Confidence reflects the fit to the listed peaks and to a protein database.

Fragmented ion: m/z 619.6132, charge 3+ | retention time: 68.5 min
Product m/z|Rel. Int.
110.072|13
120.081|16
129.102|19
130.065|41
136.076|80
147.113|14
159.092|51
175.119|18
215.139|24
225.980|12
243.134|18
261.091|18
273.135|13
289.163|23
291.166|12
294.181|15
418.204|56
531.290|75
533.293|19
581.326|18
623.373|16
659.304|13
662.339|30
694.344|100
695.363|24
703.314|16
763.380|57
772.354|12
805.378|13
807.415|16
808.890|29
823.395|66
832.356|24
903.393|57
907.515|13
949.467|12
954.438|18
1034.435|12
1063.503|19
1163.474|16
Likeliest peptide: M[Oxidation]PVMLDEAMEYLENR, probability 0.55 or MPVM[Oxidation]LDEAMEYLENR, probability 0.40
The site of the modification is ambiguous.
Measured neutral mass: 1855.818 Da
Interpreted peaks, assuming the first: 136.076 immonium Y | 531.290 y4 | 823.395 y6 | 903.393 b8 | 418.204 y3 | 832.356 b7 | 215.139 LE-CO internal | 289.163 y2 | 261.091 ME internal | 954.438 y7 | 175.119 y1 | 243.134 LE internal | 703.314 b6 | 1163.474 b10 | 805.378 y6-H2O | 1034.435 b9
Likely also present: IPIAEVAVNWTEIEGSK, 3+, precursor 619.34. Ions: 147.113 y1 | 291.166 y3 | 533.293 y5 | 623.373 b6 | 662.339 y6 | 763.380 y7 | 949.467 y8 | 1063.503 y9

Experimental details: The material is from Scophthalmus maximus. Recorded for this sample: material: liver lipid droplets; time: 48 hours post-injection; treatment: PBS injection (control). Enzyme used for proteolysis: trypsin. The spectra come from Q Exactive HF, and fragmentation was by HCD.